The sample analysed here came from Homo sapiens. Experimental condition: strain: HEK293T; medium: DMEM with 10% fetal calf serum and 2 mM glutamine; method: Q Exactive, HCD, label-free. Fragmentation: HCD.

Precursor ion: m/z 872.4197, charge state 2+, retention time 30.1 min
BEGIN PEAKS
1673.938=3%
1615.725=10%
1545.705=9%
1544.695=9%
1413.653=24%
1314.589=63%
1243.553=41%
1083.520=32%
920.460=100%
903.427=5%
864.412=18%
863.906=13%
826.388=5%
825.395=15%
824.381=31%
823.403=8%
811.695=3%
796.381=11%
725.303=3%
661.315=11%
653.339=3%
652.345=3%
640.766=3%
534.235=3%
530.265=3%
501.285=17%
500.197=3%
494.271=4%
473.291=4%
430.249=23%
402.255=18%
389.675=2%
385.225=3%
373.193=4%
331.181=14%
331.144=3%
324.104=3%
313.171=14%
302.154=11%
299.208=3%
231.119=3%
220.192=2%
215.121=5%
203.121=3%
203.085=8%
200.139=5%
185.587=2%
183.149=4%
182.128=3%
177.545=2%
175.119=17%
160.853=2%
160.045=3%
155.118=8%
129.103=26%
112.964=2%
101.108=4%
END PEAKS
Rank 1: KAMVAC[Carbamidomethyl]YPGNGTGYVR
Estimated probability: 99%
Modified residues: carbamidomethylation on C6
Precursor mass error: +0.9 ppm
Share of listed intensity explained: 82%
Bonds covered: 11 of 15
Precursor neutral mass: 1742.825 Da
Residues the ladder does not order: G9-N10, G11-T12, G13-V15
Assigned peaks: a1 = 101.108, y1 = 175.119, b2-H2O = 182.128, b2 = 200.139, int. AM = 203.085, int. AMV = 302.154, b3-H2O = 313.171, int. C[Carbamidomethyl]Y = 324.104, int. VAC[Carbamidomethyl] = 331.144, b3 = 331.181, int. AMVA = 373.193, a4 = 402.255, b4 = 430.249, a5 = 473.291, y4 = 494.271, b5 = 501.285, y6 = 652.345, b6 = 661.315, a7 = 796.381, y8 = 823.403, b7 = 824.381, parent-NH3++ = 863.906, parent-NH3++ isotope = 864.412, b8-H2O = 903.427, y9 = 920.460, y10 = 1083.520, y11 = 1243.553, y12 = 1314.589, y13 = 1413.653, y14 = 1544.695, y14 isotope = 1545.705, y15 = 1615.725